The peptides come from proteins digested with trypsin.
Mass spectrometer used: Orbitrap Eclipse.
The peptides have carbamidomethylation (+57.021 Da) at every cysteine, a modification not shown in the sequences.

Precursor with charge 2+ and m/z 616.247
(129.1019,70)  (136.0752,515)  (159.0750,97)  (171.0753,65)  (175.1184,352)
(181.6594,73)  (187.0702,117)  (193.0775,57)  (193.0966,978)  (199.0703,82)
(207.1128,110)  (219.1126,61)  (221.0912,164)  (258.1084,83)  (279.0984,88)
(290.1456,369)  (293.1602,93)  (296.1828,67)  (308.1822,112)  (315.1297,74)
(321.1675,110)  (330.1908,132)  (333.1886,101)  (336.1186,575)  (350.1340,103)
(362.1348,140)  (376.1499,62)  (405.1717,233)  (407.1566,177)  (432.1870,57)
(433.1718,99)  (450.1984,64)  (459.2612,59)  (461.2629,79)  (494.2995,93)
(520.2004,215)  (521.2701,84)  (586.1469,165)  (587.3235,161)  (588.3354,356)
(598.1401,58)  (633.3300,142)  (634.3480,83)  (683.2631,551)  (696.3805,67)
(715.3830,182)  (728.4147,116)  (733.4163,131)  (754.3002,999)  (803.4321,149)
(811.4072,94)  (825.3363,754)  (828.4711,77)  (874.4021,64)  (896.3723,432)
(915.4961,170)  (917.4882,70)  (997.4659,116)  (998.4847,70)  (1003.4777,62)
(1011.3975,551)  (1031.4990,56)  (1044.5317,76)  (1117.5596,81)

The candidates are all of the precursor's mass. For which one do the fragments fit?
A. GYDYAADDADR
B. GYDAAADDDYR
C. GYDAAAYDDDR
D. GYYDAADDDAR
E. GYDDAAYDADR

Candidate C. b and y ion matches: 6 for A, 9 for B, 12 for C, 3 for D and 6 for E.

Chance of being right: 0.99
Matched peaks: y1 at 175.1184 | y2 at 290.1456 | y3 at 405.1717 | y4 at 520.2004 | y5 at 683.2631 | y6 at 754.3002 | y7 at 825.3363 | y8 at 896.3723 | y9 at 1011.3975 | b2 at 221.0912 | b3 at 336.1186 | b4 at 407.1566 | a2 at 193.0966 | internal DA-CO at 159.0750 | internal DA at 187.0702 | internal DAA at 258.1084 | internal YD at 279.0984 | internal YDA at 350.1340 | Y immonium at 136.0752